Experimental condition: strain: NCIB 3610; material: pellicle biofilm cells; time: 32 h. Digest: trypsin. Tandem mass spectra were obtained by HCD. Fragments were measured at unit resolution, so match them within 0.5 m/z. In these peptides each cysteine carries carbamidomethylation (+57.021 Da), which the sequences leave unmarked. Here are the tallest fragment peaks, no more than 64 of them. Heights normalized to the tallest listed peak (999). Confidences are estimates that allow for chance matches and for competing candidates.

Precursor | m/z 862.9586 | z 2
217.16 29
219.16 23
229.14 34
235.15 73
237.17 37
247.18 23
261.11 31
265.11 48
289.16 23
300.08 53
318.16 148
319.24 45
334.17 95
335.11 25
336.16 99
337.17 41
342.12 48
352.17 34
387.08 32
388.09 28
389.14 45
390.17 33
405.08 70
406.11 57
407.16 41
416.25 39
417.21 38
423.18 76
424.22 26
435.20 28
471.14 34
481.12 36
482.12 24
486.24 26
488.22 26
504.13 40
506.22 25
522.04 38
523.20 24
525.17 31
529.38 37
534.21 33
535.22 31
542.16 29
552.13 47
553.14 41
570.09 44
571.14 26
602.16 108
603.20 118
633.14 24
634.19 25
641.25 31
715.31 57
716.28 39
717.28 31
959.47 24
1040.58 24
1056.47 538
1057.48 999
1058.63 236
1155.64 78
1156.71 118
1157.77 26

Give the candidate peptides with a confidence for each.
- FSTYAVPMIIGEIQR | confident, 98%

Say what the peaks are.
217.16  b2-H2O
235.15  b2
318.16  b3-H2O
336.16  b3
416.25  y3
481.12  b4-H2O
542.16  a5
552.13  b5-H2O
570.09  b5
602.16  y5
641.25  a6
715.31  y6
959.47  y8
1056.47  y9
1155.64  y10

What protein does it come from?
RNA polymerase sigma-F factor (sigF, P07860), residues 85 to 99.